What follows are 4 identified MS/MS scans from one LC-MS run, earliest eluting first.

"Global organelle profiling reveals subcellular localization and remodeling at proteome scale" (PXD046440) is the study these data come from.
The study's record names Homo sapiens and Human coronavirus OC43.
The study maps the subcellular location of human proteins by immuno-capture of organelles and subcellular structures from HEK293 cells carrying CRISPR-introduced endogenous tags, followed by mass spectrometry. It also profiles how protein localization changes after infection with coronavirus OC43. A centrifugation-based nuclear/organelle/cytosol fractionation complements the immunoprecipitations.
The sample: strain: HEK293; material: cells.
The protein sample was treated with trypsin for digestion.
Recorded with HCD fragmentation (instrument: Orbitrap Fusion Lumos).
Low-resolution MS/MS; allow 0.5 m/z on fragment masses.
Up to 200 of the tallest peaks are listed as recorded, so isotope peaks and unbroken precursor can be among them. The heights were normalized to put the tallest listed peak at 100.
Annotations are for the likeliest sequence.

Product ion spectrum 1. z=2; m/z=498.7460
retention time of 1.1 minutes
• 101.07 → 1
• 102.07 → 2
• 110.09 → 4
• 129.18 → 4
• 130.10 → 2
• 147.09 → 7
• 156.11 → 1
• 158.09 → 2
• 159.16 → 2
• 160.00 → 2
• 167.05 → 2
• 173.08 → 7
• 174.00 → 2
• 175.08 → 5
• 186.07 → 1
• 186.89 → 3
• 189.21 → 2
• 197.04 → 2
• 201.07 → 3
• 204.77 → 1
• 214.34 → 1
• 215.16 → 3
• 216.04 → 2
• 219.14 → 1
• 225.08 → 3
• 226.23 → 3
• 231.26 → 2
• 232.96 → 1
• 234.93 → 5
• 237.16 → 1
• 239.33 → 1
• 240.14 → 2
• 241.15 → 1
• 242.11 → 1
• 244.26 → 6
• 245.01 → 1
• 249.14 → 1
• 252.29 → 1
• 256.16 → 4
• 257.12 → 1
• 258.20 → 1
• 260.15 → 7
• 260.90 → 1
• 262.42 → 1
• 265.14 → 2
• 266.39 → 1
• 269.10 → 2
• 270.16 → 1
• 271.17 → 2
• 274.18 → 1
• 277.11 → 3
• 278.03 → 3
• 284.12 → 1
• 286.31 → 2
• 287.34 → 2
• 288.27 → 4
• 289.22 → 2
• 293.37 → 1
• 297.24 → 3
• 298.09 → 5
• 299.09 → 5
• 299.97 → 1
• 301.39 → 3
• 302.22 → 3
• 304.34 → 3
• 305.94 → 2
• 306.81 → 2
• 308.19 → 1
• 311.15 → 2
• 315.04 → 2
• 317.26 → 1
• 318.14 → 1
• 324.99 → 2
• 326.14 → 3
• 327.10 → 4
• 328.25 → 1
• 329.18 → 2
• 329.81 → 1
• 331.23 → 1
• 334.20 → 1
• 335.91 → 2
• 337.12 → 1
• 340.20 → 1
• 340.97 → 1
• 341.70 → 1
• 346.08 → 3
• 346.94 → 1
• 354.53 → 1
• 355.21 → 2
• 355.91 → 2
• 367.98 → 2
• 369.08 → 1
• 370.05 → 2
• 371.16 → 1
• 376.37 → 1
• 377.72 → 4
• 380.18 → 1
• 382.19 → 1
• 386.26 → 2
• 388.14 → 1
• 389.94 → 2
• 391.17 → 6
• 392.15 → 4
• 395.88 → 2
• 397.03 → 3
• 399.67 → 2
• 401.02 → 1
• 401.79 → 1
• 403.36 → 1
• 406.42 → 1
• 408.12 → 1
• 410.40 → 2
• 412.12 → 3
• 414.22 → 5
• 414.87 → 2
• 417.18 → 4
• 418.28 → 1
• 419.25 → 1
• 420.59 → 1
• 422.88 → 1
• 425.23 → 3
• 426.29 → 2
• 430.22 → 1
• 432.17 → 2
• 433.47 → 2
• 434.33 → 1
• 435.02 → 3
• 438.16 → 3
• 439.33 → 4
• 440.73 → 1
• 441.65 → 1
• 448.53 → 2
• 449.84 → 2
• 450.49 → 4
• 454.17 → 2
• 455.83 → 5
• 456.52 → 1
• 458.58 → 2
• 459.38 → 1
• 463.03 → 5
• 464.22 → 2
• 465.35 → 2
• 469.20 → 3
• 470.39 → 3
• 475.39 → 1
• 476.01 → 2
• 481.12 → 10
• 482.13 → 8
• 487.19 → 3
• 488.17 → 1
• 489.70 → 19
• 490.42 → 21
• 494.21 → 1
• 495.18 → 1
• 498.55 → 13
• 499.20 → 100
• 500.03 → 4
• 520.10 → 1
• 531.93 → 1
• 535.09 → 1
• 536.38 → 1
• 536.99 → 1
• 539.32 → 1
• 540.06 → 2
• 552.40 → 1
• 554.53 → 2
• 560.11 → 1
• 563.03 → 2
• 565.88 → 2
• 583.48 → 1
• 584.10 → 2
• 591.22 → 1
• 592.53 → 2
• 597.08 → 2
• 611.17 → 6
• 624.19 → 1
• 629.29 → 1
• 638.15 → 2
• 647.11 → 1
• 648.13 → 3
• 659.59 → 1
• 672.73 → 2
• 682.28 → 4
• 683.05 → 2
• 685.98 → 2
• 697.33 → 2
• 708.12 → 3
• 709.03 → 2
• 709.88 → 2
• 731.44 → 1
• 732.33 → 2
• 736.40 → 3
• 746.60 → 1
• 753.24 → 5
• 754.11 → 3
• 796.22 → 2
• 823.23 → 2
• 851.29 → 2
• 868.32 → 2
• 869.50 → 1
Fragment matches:
- y1, 175.08
- y3, 417.18
- y5, 611.17
- y6, 682.28
- y7, 753.24
- y8, 868.32
- b3, 315.04
- b3-NH3, 298.09
- precursor-H2O^2+, 489.70
- immonium H, 110.09
- y3 iso1, 418.28
- y7 iso1, 754.11
- y8 iso1, 869.50
Top hit: QDAAGHIER
Confidence in the match: 99%
Competing matches: none in contention
Elemental formula: C40H65N15O15; Error: -1.0 ppm; Protein match: Zinc finger protein 106 (ZNF106, Q9H2Y7); Neutral mass: 995.477 Da

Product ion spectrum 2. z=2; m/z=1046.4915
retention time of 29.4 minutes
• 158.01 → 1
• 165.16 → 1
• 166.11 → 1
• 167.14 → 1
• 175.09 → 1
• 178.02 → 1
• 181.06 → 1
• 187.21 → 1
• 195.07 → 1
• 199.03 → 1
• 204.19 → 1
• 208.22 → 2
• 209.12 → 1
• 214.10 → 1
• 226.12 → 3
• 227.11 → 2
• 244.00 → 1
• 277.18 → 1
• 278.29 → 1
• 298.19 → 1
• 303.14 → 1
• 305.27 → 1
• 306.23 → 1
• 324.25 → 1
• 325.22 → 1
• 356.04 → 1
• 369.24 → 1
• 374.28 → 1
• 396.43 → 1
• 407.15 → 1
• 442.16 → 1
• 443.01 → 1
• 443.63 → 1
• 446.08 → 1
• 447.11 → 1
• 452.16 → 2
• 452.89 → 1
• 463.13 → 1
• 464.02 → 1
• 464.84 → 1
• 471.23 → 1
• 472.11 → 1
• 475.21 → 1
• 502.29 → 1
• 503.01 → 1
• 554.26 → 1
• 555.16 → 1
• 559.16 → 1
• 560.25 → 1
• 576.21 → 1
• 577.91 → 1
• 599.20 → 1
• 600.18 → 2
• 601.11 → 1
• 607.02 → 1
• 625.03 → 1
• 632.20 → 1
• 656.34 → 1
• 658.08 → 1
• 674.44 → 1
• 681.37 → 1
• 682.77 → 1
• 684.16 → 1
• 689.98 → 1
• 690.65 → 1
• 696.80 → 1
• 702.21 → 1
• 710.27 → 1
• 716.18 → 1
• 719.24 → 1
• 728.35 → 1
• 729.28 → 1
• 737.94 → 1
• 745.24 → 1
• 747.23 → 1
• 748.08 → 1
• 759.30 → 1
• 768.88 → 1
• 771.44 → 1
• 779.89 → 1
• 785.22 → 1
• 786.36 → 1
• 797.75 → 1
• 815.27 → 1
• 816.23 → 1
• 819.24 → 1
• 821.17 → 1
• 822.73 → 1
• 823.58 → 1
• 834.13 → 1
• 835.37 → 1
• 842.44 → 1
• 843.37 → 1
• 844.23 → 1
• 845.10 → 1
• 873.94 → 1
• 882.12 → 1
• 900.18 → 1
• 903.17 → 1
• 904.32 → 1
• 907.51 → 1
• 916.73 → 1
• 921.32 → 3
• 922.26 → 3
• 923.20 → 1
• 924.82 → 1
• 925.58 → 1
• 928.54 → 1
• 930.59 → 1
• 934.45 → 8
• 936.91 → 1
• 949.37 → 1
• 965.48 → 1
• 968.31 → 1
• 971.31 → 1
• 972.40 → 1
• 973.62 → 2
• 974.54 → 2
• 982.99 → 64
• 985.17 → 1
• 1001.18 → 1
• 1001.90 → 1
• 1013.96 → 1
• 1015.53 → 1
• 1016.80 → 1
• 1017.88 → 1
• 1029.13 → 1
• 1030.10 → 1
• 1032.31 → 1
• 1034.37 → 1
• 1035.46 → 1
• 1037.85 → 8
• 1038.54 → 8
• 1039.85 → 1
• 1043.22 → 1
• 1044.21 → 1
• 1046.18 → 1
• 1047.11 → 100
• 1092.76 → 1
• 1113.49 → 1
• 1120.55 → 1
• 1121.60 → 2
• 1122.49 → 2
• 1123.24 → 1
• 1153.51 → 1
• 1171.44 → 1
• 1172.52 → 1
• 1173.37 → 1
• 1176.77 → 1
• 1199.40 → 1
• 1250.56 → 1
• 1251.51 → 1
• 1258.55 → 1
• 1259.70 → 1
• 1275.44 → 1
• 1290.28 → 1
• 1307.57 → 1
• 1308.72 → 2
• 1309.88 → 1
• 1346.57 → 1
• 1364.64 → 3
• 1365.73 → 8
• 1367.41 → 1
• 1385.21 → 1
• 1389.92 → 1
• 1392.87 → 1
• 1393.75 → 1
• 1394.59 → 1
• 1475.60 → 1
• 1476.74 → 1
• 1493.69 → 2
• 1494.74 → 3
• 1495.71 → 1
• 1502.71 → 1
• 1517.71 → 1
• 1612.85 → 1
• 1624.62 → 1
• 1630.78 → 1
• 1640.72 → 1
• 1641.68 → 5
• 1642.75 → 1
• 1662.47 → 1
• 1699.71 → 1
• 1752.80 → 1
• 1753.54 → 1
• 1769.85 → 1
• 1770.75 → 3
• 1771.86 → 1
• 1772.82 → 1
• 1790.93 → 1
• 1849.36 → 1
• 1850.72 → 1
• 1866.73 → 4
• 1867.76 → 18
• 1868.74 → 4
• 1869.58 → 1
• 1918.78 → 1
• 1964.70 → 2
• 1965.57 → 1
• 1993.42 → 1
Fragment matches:
- y1, 175.09
- y8, 921.32
- y10, 1121.60
- y13, 1364.64
- y14, 1493.69
- y15, 1640.72
- y17, 1866.73
- b2, 226.12
- b4, 452.16
- y18-H2O^2+, 973.62
- b2-H2O, 208.22
- b3-H2O, 305.27
Top hit: KPPEFEGGESLSSGNLC[Carbamidomethyl]QR
Confidence in the match: 99%
Competing matches: none in contention
Elemental formula: C87H138N26O32S; Error: -0.3 ppm; Protein match: Serine/threonine-protein kinase MARK1 (MARK1, Q9P0L2); Neutral mass: 2090.968 Da

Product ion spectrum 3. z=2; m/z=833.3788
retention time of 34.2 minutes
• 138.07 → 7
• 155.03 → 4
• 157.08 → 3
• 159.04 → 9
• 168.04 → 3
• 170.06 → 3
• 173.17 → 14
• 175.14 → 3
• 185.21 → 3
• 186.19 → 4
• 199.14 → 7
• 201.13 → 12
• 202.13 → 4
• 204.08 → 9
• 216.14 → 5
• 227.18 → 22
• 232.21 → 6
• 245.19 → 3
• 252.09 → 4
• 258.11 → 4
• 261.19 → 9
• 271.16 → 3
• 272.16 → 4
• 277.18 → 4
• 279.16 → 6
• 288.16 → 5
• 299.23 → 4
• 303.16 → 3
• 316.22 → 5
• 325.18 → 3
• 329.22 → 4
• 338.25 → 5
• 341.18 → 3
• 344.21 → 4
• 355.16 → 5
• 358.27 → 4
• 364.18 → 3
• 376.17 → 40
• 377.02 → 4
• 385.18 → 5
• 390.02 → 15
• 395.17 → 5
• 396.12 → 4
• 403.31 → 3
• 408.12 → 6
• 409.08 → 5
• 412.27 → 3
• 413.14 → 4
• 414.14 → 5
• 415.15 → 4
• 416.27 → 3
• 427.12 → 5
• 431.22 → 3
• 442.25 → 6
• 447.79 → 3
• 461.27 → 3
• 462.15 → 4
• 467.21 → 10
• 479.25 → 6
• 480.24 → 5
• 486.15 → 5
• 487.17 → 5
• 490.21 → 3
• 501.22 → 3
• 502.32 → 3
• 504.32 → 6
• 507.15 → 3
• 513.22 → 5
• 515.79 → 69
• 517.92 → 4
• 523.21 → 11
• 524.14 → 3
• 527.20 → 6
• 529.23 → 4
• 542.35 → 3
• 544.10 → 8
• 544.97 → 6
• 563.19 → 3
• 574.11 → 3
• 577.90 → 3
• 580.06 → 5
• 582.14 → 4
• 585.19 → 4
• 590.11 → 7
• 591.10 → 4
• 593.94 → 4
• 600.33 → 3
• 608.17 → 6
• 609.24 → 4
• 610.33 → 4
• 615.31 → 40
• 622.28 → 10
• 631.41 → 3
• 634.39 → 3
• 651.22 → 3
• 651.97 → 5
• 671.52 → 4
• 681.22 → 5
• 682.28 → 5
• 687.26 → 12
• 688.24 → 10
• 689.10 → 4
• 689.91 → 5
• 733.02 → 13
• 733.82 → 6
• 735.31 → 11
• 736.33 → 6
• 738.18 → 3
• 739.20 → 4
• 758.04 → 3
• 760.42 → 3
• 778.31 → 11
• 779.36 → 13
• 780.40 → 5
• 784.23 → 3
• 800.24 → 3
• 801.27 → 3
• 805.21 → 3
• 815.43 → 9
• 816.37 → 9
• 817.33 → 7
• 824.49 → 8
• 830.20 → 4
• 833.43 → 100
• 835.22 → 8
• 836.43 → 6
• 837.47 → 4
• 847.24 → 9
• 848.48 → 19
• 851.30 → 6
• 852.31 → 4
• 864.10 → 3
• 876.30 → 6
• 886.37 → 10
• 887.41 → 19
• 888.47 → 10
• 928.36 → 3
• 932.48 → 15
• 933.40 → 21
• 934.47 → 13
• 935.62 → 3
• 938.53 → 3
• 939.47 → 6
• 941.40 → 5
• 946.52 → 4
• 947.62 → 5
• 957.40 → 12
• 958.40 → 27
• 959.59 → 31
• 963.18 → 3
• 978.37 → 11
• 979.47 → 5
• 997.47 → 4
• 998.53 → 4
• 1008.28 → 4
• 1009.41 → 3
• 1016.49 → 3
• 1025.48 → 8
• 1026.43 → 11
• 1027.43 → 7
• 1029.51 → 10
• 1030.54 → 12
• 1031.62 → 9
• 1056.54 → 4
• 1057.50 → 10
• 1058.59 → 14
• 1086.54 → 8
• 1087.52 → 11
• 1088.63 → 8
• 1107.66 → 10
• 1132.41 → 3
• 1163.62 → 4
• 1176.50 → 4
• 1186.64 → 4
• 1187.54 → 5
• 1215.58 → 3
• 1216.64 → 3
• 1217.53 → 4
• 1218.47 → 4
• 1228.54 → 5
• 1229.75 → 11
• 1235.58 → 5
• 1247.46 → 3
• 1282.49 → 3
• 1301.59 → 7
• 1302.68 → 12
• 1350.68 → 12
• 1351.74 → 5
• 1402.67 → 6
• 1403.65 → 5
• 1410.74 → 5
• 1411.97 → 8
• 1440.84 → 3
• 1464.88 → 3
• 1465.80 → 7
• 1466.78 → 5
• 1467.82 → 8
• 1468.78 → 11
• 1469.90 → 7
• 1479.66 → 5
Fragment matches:
- y1, 175.14
- y2, 232.21
- y3, 395.17
- y4, 523.21
- y5, 622.28
- y6, 735.31
- y8, 978.37
- y9, 1107.66
- y10, 1235.58
- y11, 1350.68
- y12, 1479.66
- b2, 316.22
- b3, 431.22
- b3-H2O, 413.14
- b6-H2O, 784.23
- b8-H2O, 1026.43
- a2, 288.16
- precursor-H2O^2+, 824.49
- y4 iso1, 524.14
- y6 iso1, 736.33
- y8 iso1, 979.47
- y11 iso1, 1351.74
Top hit: WEDQENEIVQYGR
Confidence in the match: 90%
Competing matches: none in contention
Elemental formula: C72H104N20O26; Error: -0.0 ppm; Protein match: Alpha-catulin (CTNNAL1, Q9UBT7); Neutral mass: 1664.743 Da

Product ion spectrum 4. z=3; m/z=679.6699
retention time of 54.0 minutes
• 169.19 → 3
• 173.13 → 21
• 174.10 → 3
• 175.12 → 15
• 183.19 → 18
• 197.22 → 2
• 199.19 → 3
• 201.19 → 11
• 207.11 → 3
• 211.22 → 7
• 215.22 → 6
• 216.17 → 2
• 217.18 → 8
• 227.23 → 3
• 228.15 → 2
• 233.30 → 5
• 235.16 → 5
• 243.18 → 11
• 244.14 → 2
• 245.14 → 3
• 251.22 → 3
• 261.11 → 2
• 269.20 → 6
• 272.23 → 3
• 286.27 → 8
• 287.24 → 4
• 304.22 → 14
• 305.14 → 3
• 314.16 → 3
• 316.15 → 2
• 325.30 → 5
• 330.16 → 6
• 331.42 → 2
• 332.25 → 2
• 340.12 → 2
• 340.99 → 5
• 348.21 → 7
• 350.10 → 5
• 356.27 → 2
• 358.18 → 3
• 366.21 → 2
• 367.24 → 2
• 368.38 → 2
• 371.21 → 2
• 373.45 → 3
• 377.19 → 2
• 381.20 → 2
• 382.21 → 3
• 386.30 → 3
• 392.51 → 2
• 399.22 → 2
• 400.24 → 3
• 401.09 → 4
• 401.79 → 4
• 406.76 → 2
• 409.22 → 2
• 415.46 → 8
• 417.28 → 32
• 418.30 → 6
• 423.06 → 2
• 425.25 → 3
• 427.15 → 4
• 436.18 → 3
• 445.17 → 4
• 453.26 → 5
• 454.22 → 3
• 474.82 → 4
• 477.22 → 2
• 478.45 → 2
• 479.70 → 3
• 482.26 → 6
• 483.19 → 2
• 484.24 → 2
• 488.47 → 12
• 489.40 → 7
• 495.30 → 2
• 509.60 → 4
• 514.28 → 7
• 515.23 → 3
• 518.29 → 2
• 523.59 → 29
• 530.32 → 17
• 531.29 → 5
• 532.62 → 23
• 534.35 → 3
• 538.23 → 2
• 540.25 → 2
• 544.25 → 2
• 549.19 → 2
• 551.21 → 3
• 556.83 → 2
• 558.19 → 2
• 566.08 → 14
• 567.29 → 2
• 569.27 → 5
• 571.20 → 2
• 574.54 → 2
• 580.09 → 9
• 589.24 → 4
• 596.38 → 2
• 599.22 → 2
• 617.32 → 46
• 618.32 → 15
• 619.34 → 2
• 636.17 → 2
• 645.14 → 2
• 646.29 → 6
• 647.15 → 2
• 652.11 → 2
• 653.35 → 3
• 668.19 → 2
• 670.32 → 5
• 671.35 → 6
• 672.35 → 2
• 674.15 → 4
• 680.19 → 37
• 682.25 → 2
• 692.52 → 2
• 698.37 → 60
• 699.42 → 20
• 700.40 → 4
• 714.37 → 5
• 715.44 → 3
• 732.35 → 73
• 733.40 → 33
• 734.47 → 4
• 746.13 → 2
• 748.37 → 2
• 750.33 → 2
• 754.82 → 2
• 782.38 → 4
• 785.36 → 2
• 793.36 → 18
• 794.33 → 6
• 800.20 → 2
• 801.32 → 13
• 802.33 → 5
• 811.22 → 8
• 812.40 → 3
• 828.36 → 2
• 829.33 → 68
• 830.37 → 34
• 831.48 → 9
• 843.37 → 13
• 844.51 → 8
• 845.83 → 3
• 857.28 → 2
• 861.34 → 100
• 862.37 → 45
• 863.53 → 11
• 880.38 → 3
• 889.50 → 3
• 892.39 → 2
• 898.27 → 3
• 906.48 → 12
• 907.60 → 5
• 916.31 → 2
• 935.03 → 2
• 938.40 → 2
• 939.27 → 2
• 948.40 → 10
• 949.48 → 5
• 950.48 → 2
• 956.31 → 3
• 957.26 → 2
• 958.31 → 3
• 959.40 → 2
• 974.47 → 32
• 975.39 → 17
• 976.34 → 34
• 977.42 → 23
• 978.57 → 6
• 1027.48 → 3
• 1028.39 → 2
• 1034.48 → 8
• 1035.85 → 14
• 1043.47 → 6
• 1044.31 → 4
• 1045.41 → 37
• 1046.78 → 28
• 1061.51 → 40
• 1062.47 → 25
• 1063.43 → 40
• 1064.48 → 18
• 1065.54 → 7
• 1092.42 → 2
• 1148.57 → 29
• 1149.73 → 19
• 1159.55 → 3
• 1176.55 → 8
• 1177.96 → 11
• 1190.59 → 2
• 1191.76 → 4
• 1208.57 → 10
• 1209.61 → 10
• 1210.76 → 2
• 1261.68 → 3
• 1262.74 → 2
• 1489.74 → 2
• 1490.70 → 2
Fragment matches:
- y1, 175.12
- y2, 304.22
- y3, 417.28
- y4, 530.32
- y5, 617.32
- y6, 732.35
- y7, 861.34
- y8, 974.47
- y9, 1061.51
- y10, 1208.57
- b4, 482.26
- b5, 569.27
- b6, 698.37
- b7, 829.33
- b7^2+, 415.46
- b8, 976.34
- b9, 1063.43
- b9^2+, 532.62
- b10, 1176.55
- y3-H2O, 399.22
- y6-H2O, 714.37
- y7-H2O, 843.37
- b5-H2O, 551.21
- b9-H2O, 1045.41
- a7, 801.32
- b14^2+ or b7-H2O, 811.22
- y3 iso1, 418.30
- b4 iso1, 483.19
- y5 iso1, 618.32
- b6 iso1, 699.42
- y6-H2O iso1, 715.44
- y6 iso1, 733.40
- b7 iso1, 830.37
- y7-H2O iso1, 844.51
- y7 iso1, 862.37
- y8 iso1, 975.39
- b8 iso1, 977.42
- y9 iso1, 1062.47
- b9 iso1, 1064.48
Top hit: ERPVSEMFSLEDSIIER
Confidence in the match: 98%
Competing matches: none in contention
Elemental formula: C87H141N23O31S; Error: -0.3 ppm; Protein match: Tyrosine-protein phosphatase non-receptor type 14 (PTPN14, Q15678); Neutral mass: 2035.988 Da